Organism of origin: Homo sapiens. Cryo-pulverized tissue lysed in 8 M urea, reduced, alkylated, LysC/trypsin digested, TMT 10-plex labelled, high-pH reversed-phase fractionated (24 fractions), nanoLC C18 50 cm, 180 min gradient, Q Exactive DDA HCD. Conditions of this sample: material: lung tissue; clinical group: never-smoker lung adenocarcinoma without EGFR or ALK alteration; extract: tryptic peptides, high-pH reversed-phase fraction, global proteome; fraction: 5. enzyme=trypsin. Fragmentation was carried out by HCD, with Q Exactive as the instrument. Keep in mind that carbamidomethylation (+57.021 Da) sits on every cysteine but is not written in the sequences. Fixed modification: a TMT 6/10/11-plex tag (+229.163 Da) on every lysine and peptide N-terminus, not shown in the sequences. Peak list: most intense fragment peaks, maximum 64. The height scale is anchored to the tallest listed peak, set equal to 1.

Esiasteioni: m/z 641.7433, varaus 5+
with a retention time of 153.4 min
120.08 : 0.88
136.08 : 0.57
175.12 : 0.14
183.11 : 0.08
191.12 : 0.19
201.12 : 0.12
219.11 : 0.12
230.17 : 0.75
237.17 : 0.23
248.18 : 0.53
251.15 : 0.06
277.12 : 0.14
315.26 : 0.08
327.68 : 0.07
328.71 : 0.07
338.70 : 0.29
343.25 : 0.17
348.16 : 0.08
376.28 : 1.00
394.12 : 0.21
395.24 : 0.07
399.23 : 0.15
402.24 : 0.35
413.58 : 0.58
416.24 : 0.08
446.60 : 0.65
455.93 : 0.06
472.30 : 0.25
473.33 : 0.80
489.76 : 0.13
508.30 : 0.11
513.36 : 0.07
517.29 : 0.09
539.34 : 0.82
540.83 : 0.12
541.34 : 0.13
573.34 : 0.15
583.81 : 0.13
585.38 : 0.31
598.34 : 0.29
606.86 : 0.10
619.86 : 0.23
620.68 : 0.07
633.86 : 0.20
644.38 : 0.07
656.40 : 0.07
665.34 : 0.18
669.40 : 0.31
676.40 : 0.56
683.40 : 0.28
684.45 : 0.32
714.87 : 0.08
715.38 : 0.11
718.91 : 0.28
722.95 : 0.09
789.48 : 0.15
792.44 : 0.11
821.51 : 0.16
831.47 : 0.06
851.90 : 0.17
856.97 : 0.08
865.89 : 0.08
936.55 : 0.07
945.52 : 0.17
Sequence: LELVHHGPM[Oxidation]AVAFEVYDDFLHYK
Match confidence: 75%
Close rivals: LELVHHGP[Oxidation]MAVAFEVYDDFLHYK [10%]
Taxon: Homo sapiens | Precursor neutral mass: 3203.680 Da
Explained peaks for the first candidate: 376.28 y1; 539.34 y2; 676.40 y3; 338.70 y3²⁺; 789.48 y4; 395.24 y4²⁺; 936.55 y5; 583.81 y7²⁺; 665.34 y8²⁺; 714.87 y9²⁺; 343.25 b1; 472.30 b2; 585.38 b3; 684.45 b4; 821.51 b5; 508.30 b7²⁺; 517.29 y6-H2O²⁺; 315.26 a1; 191.12 int(AF-CO); 219.11 int(AF); 251.15 int(LH); 277.12 int(FE); 348.16 int(AFE); 394.12 int(YDD); 120.08 immonium F; 136.08 immonium Y; 230.17 cleaved tag; 715.38 y9²⁺ iso1